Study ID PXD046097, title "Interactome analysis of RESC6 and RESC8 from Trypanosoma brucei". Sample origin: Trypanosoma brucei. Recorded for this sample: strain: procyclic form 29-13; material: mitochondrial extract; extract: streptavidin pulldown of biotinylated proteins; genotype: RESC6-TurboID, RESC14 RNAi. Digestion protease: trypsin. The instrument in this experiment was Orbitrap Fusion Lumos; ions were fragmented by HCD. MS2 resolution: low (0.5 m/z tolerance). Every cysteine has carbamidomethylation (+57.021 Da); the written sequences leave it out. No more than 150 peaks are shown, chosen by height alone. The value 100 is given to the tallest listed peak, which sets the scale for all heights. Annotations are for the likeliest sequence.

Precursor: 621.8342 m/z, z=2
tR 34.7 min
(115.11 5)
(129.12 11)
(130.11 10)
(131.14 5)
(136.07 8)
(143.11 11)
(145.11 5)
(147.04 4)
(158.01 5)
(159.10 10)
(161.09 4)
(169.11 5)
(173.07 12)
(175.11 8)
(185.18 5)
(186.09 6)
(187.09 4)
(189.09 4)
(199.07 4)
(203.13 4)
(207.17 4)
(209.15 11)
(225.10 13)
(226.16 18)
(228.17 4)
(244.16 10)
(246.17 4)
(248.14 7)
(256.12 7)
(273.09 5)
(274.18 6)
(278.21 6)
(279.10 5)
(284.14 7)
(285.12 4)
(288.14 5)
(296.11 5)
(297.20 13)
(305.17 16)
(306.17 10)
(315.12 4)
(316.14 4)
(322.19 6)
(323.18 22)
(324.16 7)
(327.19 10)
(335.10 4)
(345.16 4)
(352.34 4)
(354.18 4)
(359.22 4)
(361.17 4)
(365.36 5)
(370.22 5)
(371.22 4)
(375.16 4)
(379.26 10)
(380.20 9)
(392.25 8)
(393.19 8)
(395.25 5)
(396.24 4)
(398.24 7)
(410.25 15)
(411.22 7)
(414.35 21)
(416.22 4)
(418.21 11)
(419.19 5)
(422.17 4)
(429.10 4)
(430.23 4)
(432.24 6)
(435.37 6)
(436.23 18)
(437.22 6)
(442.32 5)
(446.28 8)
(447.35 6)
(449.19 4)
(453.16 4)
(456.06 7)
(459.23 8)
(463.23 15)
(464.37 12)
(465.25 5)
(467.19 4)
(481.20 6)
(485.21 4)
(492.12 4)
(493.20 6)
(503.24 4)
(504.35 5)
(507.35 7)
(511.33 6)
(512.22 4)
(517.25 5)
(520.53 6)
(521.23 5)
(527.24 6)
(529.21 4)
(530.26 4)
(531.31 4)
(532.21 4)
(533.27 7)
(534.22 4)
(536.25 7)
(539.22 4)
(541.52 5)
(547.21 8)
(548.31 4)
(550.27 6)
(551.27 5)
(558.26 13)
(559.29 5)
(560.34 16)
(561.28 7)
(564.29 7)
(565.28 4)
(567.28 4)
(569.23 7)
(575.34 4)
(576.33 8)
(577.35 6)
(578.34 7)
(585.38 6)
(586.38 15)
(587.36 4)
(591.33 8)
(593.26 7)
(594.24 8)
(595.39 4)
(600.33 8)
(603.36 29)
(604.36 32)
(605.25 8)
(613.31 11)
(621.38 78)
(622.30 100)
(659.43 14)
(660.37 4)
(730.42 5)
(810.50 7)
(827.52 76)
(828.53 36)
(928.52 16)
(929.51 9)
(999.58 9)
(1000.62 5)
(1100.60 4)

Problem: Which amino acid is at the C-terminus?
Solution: R (arginine).

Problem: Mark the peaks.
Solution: 175.11 [y1], 322.19 [y2], 459.23 [y3], 659.43 [y5], 730.42 [y6], 827.52 [y7], 414.35 [y7^2], 928.52 [y8], 999.58 [y9], 1100.60 [y10], 586.38 [y11^2], 143.11 [b2], 244.16 [b3], 315.12 [b4], 416.22 [b5], 305.17 [y2-17], 810.50 [y7-17], 226.16 [b3-18], 297.20 [b4-18], 398.24 [b5-18], 115.11 [a2], 660.37 [y5 isotope], 828.53 [y7 isotope], 929.51 [y8 isotope], 1000.62 [y9 isotope]

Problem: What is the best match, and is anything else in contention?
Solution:
1. AATATPASLHFR (0.99)